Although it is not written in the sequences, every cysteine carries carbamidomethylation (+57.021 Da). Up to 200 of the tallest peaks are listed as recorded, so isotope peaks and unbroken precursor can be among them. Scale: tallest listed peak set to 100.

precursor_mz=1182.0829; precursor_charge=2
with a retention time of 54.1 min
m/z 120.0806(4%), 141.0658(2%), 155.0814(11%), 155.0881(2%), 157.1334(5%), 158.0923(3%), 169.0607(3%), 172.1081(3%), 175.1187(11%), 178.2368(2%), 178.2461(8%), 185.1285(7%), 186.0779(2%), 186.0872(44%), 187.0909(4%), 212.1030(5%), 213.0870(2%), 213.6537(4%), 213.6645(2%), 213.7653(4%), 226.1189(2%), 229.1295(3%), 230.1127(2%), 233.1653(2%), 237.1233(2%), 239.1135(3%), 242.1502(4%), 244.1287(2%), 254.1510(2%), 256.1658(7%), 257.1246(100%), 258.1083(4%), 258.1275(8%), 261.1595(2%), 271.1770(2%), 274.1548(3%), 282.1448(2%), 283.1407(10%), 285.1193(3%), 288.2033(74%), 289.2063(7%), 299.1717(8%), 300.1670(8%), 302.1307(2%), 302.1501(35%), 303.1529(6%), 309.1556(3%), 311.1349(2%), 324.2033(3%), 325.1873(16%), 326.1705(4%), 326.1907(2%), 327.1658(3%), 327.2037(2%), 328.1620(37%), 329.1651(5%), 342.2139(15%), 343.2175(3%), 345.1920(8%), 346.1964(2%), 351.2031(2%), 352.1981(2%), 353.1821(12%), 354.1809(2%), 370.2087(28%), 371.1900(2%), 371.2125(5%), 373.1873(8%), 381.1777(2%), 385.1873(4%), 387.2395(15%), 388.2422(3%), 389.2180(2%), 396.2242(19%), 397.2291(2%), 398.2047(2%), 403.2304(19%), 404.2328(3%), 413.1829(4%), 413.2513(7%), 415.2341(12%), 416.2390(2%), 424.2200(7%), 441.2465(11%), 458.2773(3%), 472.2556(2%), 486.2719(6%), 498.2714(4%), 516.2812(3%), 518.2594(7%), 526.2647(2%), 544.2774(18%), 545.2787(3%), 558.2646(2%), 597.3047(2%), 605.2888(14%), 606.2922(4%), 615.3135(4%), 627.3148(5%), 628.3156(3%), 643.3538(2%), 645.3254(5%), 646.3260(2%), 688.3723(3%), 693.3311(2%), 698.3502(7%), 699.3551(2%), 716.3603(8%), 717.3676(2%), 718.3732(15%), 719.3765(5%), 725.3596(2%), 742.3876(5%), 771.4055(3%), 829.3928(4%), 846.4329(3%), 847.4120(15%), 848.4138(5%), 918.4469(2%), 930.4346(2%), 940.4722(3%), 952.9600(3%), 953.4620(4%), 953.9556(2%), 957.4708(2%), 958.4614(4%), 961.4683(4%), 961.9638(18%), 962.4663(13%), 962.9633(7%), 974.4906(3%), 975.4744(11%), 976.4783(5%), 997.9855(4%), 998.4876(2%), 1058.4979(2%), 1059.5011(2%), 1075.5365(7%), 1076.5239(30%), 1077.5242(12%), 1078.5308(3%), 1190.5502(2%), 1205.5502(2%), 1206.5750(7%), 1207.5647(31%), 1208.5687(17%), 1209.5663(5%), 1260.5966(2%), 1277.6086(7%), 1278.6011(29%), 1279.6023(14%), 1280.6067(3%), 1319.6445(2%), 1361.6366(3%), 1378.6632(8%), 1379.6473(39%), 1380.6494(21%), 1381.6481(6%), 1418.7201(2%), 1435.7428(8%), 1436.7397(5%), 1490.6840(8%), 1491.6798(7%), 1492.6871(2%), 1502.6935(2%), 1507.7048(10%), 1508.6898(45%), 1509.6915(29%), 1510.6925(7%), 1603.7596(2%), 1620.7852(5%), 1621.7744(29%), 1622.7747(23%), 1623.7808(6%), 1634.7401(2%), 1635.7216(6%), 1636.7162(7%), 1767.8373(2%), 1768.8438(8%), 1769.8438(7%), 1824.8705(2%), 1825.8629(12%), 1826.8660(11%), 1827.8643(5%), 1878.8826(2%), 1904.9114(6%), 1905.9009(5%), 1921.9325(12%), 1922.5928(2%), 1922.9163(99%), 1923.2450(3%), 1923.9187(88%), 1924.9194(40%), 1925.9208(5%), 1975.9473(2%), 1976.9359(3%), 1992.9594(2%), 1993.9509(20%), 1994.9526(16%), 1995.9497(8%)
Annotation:
- y1, 175.12
- y2, 288.20
- y3, 403.23
- y4, 518.26
- y5, 605.29
- y6, 718.37
- y7, 847.41
- y8, 975.47
- y9, 1076.52
- y10, 1207.56
- y11, 1278.60
- y12, 1379.65
- y13, 1508.69
- y14, 1621.77
- y15, 1768.84
- y16, 1825.86
- y17, 1922.92
- y17^2, 961.96
- y18, 1993.95
- b2, 186.09
- b3, 257.12
- b4, 370.21
- b5, 441.25
- b8, 742.39
- y2-NH3, 271.18
- y8-H2O, 957.47
- y9-NH3, 1059.50
- y11-H2O, 1260.60
- y12-H2O, 1361.64
- y13-H2O, 1490.68
- y14-H2O, 1603.76
- y17-H2O, 1904.91
- y17-H2O^2, 952.96
- y18-H2O, 1975.95
- y18-NH3, 1976.94
- b2-NH3, 169.06
- b3-H2O, 239.11
- b4-H2O, 352.20
- b4-NH3, 353.18
- b5-NH3, 424.22
- b8-NH3, 725.36
- a2, 158.09
- a3, 229.13
- a4, 342.21
- a5, 413.25
- internal PG, 155.08
- internal AI-CO, 157.13
- internal AI, 185.13
- internal TQ-H2O, 212.10
- internal APG, 226.12
- internal TQ, 230.11
- internal FI-CO, 233.17
- internal AIA, 256.17
- internal QQ(+0.98), 258.11
- internal FI, 261.16
- internal NAI, 299.17
- internal PGF, 302.15
- internal QQ(+0.98)L, 371.19
- internal APGF, 373.19
- internal PGFI, 415.23
- internal PGFIE, 544.28
- internal PGFIET, 645.33
- imm F, 120.08
- b2 isotope, 187.09
- b3 isotope, 258.13
- y2 isotope, 289.21
- internal PGF isotope, 303.15
- a4 isotope, 343.22
- b4 isotope, 371.21
- y3 isotope, 404.23
- internal PGFI isotope, 416.24
- internal PGFIE isotope, 545.28
- y5 isotope, 606.29
- internal PGFIET isotope, 646.33
- y6 isotope, 719.38
- y7 isotope, 848.41
- y17-H2O^2 isotope, 953.46
- y17-H2O^2 2nd isotope, 953.96
- y17^2 isotope, 962.47
- y17^2 2nd isotope, 962.96
- y8 isotope, 976.48
- y9 isotope, 1077.52
- y9 2nd isotope, 1078.53
- y10 isotope, 1208.57
- y10 2nd isotope, 1209.57
- y11 isotope, 1279.60
- y11 2nd isotope, 1280.61
- y12 isotope, 1380.65
- y12 2nd isotope, 1381.65
- y13-H2O isotope, 1491.68
- y13-H2O 2nd isotope, 1492.69
- y13 isotope, 1509.69
- y13 2nd isotope, 1510.69
- y14 isotope, 1622.77
- y14 2nd isotope, 1623.78
- y15 isotope, 1769.84
- y16 isotope, 1826.87
- y16 2nd isotope, 1827.86
- y17-H2O isotope, 1905.90
- y17 isotope, 1923.92
- y17 2nd isotope, 1924.92
- y17 3rd isotope, 1925.92
- y18 isotope, 1994.95
- y18 2nd isotope, 1995.95
ID: ANAIAPGFIETAMTQQ(+0.98)LSDDIR
Match confidence: 0.70
Close rivals: ANAIAPGFIETAMTQ(+0.98)QLSDDIR, probability 0.30
The fragments leave the site open.
Protein match: 3-oxoacyl-[acyl-carrier-protein] reductase (fabG, A0A0H5BA35)
Taxon: Prevotella intermedia
Measured neutral mass: 2362.151 Da

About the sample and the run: The analysed material came from Prevotella intermedia ATCC 25611 = DSM 20706. Sample details: strain: ATCC 25611. The peptides result from digestion with trypsin. Setup: Orbitrap Fusion Lumos, HCD.